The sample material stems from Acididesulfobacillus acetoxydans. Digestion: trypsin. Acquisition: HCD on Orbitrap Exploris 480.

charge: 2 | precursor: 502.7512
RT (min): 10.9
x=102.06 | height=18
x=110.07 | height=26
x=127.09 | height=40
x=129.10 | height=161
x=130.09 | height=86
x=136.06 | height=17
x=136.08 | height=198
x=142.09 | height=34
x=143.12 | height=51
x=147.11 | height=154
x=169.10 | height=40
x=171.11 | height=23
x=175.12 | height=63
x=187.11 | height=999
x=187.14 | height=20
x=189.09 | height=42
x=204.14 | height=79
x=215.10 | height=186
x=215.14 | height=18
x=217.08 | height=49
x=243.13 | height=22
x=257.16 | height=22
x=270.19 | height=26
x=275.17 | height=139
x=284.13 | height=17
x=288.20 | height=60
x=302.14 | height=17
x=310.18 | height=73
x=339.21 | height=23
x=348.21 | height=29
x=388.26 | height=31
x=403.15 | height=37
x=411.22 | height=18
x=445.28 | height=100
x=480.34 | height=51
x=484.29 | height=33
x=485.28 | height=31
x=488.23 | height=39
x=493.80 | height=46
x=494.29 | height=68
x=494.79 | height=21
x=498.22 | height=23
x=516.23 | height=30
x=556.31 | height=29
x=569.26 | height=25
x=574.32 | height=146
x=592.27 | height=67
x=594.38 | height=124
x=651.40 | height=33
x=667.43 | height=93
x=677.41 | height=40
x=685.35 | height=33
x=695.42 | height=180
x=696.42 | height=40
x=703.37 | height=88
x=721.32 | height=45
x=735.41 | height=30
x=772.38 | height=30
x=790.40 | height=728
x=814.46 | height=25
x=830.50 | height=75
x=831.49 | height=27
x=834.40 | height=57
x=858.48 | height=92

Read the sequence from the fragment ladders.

Neutral mass 1003.488 Da (precursor m/z 502.7512, 2+).

y ladder (C-terminus first), start = water + proton (19.018):
y1 147.11: +128.09 = K
y2 204.14: +57.03 = G
y3 275.17: +71.03 = A
y4 388.26: +113.09 = L/I
y5 445.28: +57.02 = G
y6 574.32: +129.04 = E
y7 703.37: +129.05 = E
y8 790.40: +87.03 = S
End of the y ladder to MH+: 214.10 = perhaps D + V (order unknown)

From the N-terminus, the b series, with one proton (1.007) as its origin:
b2 215.10: +214.09 = perhaps D + V (order unknown)
b3 302.14: +87.04 = S

These steps get as far as [gap 214.09]SEEGLAGK, leaving the gaps open. Leu and Ile weigh the same, so both are written L.

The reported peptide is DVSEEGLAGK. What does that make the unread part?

214.09 Da is DV, whose residues add up to 214.095.
The peptide's calculated mass is 1003.482 Da.

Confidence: confident
Interpreted peaks: [(187.11, "a2"), (790.40, "y8"), (215.10, "b2"), (129.10, "y1-H2O"), (147.11, "y1"), (574.32, "y6"), (275.17, "y3"), (445.28, "y5"), (703.37, "y7"), (130.09, "y1-NH3"), (204.14, "y2"), (143.12, "internal-GL-CO"), (217.08, "internal-SE"), (189.09, "internal-SE-CO"), (403.15, "internal-SEEG"), (685.35, "y7-H2O"), (388.26, "y4"), (556.31, "y6-H2O"), (171.11, "internal-GL"), (257.16, "y3-H2O"), (102.06, "imm E"), (284.13, "b3-H2O"), (302.14, "b3")]
Likely interfering peptide: RLPLNTYK, 2+, precursor 502.80. Ions: b2 270.19, y2 310.18, b5 594.38, b6 695.42, y6 735.41, b7 858.48